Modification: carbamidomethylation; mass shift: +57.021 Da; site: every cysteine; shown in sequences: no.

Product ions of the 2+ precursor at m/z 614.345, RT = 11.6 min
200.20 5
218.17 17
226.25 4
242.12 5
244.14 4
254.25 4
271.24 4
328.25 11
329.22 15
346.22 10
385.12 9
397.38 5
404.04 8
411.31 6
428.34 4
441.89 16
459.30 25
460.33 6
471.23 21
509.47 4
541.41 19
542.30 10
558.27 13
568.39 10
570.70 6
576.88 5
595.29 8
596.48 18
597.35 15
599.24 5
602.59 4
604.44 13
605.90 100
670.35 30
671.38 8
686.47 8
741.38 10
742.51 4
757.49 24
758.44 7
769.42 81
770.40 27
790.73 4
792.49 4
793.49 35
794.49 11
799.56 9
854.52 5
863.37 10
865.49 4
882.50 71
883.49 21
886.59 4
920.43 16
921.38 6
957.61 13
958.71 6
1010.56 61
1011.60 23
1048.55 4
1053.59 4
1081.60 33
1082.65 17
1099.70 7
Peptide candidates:
1) NRAEAGAVLQAK [secure]
Mods: none
Elemental formula: C51H90N18O17
Explained intensity: 65%
Precursor neutral mass: 1226.675 Da
Residues the ladder does not order: N1-R2
Peak labels: b8+ at 769.42; b9+ at 882.50; b10+ at 1010.56; b11+ at 1081.60; b7+ at 670.35; b8+ iso1 at 770.40; y4+ at 459.30; y8+ at 757.49; b10+ iso1 at 1011.60; b9+ iso1 at 883.49; b4+ at 471.23; y5-NH3+ or b11++ at 541.41; y2+ at 218.17; b11+ iso1 at 1082.65; b9++ at 441.89; y3-NH3+ at 329.22; y10+ at 957.61; y5+ at 558.27; y3-H2O+ at 328.25; y3+ at 346.22; a8+ at 741.38; b5+ at 542.30; y7+ at 686.47; b7+ iso1 at 671.38; y8+ iso1 at 758.44; y4+ iso1 at 460.33; y10+ iso1 at 958.71; a9+ at 854.52; b6+ at 599.24; y2-H2O+ at 200.20; y9+ at 886.59; a11+ at 1053.59; b2-NH3+ at 254.25; b2+ at 271.24; b9-NH3+ at 865.49

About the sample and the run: Origin (species): Rattus norvegicus. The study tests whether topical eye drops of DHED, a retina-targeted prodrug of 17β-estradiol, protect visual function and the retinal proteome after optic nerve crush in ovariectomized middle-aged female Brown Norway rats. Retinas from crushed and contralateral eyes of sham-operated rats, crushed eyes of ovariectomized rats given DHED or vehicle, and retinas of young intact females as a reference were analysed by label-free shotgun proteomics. Retina proteins trypsin-digested, C18 cleanup; nanoLC (bioZen Peptide XB-C18, 15 cm, 100 min gradient) on LTQ Orbitrap Velos Pro, data-dependent acquisition, Orbitrap MS1 at 60,000, ion-trap CID MS/MS; label-free spectral counting. Experimental condition: strain: Brown Norway; material: retina. Digested with trypsin. The instrument used was LTQ Orbitrap Velos. MS2 resolution: low (0.5 m/z tolerance).